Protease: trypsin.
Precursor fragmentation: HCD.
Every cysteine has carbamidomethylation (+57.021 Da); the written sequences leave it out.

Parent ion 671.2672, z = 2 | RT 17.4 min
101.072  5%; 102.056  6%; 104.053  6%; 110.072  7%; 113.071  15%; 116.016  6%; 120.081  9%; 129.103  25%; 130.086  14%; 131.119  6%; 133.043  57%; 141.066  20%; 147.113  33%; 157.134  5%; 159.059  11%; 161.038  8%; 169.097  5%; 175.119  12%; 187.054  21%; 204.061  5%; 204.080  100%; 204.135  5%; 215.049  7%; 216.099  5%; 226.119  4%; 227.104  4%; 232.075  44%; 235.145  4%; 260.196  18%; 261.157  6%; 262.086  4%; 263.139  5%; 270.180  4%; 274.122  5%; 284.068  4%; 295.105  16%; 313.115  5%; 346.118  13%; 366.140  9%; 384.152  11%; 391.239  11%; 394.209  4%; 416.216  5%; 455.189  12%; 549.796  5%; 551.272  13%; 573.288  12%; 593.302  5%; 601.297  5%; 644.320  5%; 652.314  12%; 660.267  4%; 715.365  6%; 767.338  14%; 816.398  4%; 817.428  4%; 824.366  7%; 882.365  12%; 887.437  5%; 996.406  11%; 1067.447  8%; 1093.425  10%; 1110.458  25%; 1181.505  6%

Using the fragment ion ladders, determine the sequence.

The precursor at m/z 671.2672, charge 2+, has a neutral mass of 1340.520 Da.

y ladder (C-terminus first), start = water + proton (19.018):
y1 147.113: +128.095 = K
y2 260.196: +113.083 = L/I
y3 391.239: +131.043 = M
y4 551.272: +160.033 = C(+57.02)
y5 652.314: +101.042 = T
y6 767.338: +115.024 = D
y7 882.365: +115.027 = D
y8 996.406: +114.041 = N
y9 1110.458: +114.052 = N
y10 1181.505: +71.047 = A
End of the y ladder to MH+: 160.02 = C(+57.02)

b series | from N-terminus | start H+ (1.007):
b2 232.075: +231.068 = a gap that may be A + C(+57.02) (this step gives no order)
b3 346.118: +114.043 = N

We match the spectrum to CANNDDTCMLK, calculated mass 1340.516 Da. The ladders do not distinguish L from I.

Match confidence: 0.99
Explained peaks: 147.113 y1, 260.196 y2, 391.239 y3, 551.272 y4, 652.314 y5, 767.338 y6, 882.365 y7, 996.406 y8, 1110.458 y9, 1181.505 y10, 232.075 b2, 346.118 b3, 129.103 y1-H2O, 130.086 y1-NH3, 1093.425 y9-NH3, 133.043 a1, 204.080 a2, 262.086 TC internal, 104.053 M immonium